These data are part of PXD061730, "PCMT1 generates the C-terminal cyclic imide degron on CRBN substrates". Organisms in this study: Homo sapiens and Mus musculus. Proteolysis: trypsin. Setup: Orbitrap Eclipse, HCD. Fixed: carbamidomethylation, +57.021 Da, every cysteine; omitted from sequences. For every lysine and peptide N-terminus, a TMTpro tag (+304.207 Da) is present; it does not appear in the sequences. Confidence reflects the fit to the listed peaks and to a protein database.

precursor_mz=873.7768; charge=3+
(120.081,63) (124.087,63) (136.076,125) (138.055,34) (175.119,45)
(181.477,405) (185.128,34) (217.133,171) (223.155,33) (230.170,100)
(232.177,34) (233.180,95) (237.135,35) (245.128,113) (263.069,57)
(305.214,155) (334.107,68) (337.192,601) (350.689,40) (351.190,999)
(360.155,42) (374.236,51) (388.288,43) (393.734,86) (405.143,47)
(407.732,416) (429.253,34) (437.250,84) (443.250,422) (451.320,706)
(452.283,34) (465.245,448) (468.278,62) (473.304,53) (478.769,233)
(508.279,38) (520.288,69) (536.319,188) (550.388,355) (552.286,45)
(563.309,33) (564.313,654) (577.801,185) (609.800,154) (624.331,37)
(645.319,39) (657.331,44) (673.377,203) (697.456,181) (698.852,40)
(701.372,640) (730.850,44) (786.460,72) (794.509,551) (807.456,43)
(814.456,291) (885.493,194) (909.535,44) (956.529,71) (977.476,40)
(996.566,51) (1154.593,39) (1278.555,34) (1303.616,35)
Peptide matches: {"CVHLAAM(ox)DANGYSDPFVK": "very strong, 99%"}
Molecular formula: C103[13C]14H181N25[15N]4O34S2
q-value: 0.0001
Stretches of unproven order: N10-G11
Labelled peaks:
(120.081,63) [imm(F)] (124.087,63) [unknown] (136.076,125) [imm(Y)] (138.055,34) [unknown] (175.119,45) [unknown]
(181.477,405) [unknown] (185.128,34) [int. LA] (217.133,171) [int. PF-CO] (223.155,33) [unknown] (230.170,100) [unknown]
(232.177,34) [unknown] (233.180,95) [unknown] (237.135,35) [int. VH] (245.128,113) [int. PF] (263.069,57) [int. M(ox)D]
(305.214,155) [whole tag] (334.107,68) [int. AM(ox)D] (337.192,601) [unknown] (350.689,40) [unknown] (351.190,999) [b3++]
(360.155,42) [int. DPF] (374.236,51) [unknown] (388.288,43) [unknown] (393.734,86) [unknown] (405.143,47) [int. AAM(ox)D]
(407.732,416) [b4++] (429.253,34) [unknown] (437.250,84) [a1] (443.250,422) [b5++] (451.320,706) [y1]
(452.283,34) [unknown] (465.245,448) [b1] (468.278,62) [unknown] (473.304,53) [unknown] (478.769,233) [b6++]
(508.279,38) [unknown] (520.288,69) [unknown] (536.319,188) [a2] (550.388,355) [y2] (552.286,45) [b7++]
(563.309,33) [unknown] (564.313,654) [b2] (577.801,185) [unknown] (609.800,154) [b8++] (624.331,37) [unknown]
(645.319,39) [b9++] (657.331,44) [unknown] (673.377,203) [a3] (697.456,181) [y3] (698.852,40) [unknown]
(701.372,640) [b3] (730.850,44) [b11++] (786.460,72) [a4] (794.509,551) [y4] (807.456,43) [unknown]
(814.456,291) [b4] (885.493,194) [b5] (909.535,44) [y5] (956.529,71) [b6] (977.476,40) [unknown]
(996.566,51) [y6] (1154.593,39) [b8-CH4SO] (1278.555,34) [unknown] (1303.616,35) [unknown]